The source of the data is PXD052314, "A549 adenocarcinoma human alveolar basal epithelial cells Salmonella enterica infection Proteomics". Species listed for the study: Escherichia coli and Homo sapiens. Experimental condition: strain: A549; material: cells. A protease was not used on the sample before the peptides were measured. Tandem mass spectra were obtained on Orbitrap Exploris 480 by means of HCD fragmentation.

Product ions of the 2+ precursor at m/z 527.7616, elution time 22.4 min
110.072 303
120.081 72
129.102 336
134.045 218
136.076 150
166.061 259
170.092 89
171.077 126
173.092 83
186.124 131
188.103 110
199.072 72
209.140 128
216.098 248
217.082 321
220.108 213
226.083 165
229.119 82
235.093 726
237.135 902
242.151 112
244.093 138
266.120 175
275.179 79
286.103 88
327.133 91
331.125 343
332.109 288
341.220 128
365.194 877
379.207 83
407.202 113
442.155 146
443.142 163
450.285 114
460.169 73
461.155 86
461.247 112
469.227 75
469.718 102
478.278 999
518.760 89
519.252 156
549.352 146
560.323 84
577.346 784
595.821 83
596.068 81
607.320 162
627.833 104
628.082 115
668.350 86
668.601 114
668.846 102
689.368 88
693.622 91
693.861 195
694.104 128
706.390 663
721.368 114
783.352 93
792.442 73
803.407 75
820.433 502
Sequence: VHQLVENTD (prob. 0.99)
Chemical formula: C44H71N13O17; Calculated monoisotopic mass: 1053.5091 Da; Matched intensity: 71%; Neutral mass: 1053.509 Da
Matched peaks:
110.072  H immonium
134.045  y1
188.103  NT-CO internal
209.140  a2
216.098  NT internal
217.082  y2-H2O
226.083  EN-H2O internal
229.119  VE internal
235.093  y2
237.135  b2
242.151  QL internal
244.093  EN internal
331.125  y3-H2O
332.109  y3-NH3
341.220  QLV internal
365.194  b3
379.207  HQL internal
450.285  a4
460.169  y4-H2O
461.155  y4-NH3
461.247  b8²⁺
469.227  y8-H2O²⁺
469.718  y8-NH3²⁺
478.278  b4
518.760  parent-H2O²⁺
519.252  parent-NH3²⁺
549.352  a5
560.323  b5-NH3
577.346  b5
689.368  b6-NH3
706.390  b6
792.442  a7
803.407  b7-NH3
820.433  b7